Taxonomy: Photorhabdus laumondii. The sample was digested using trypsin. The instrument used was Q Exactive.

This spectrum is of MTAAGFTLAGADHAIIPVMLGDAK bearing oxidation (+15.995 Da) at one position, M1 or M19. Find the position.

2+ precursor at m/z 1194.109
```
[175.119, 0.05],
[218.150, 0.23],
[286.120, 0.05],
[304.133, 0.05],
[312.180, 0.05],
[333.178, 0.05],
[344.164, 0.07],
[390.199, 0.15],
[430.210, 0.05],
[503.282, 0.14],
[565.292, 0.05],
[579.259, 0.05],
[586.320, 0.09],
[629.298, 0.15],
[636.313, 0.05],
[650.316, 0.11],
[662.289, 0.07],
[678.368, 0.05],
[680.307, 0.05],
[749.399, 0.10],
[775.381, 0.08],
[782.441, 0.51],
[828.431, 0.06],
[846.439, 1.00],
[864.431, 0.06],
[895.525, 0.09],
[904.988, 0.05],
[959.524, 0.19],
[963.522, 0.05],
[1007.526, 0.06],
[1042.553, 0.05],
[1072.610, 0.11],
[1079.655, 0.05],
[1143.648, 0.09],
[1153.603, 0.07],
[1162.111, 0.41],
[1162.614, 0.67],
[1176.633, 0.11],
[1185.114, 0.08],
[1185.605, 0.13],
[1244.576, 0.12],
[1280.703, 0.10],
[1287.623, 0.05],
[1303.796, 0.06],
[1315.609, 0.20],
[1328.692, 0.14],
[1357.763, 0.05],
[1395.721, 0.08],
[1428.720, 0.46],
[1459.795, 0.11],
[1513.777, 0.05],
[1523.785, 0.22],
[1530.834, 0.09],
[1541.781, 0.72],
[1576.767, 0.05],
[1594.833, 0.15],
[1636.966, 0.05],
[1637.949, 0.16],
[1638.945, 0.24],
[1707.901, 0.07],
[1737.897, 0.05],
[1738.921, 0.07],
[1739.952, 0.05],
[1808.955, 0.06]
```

Assigned site M19: MTAAGFTLAGADHAIIPVM[Oxidation]LGDAK. Supporting ion data: b14 at 1315.609, y15 at 1523.785 and b16 at 1541.781. Fit: M19, not M1.

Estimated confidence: 0.99
Peak identities: y8 (846.44) | b16 (1541.78) | p-CH4SO^2+ isotope (1162.61) | y8-CH4SO (782.44) | p-CH4SO^2+ (1162.11) | y2 (218.15) | y15 (1523.79) | b14 (1315.61) | y9 (959.52) | y4 (390.20) | internal PVM[Oxidation]LGD (629.30) | y16 (1594.83) | y5 (503.28) | p-NH3^2+ (1185.61) | b13 (1244.58) | y6 (650.32) | y15-CH4SO (1459.80) | y10 (1072.61) | y12 (1280.70) | y9-CH4SO (895.53) | y16-CH4SO (1530.83) | y11 (1143.65) | y6-CH4SO (586.32) | y13 (1395.72) | b8-H2O (775.38) | p-H2O^2+ (1185.11) | internal PVM[Oxidation] (344.16) | y17 (1707.90) | b18 isotope (1738.92) | y18 (1808.96) | b9 (864.43) | y8-H2O (828.43) | b7 (680.31) | y3 (333.18) | a16 (1513.78) | b18 (1737.90) | b3-H2O (286.12) | y21^2+ (1042.55) | y11-CH4SO (1079.66) | b6 (579.26) | b3 (304.13) | y18^2+ (904.99) | b18 2nd isotope (1739.95) | a14 (1287.62)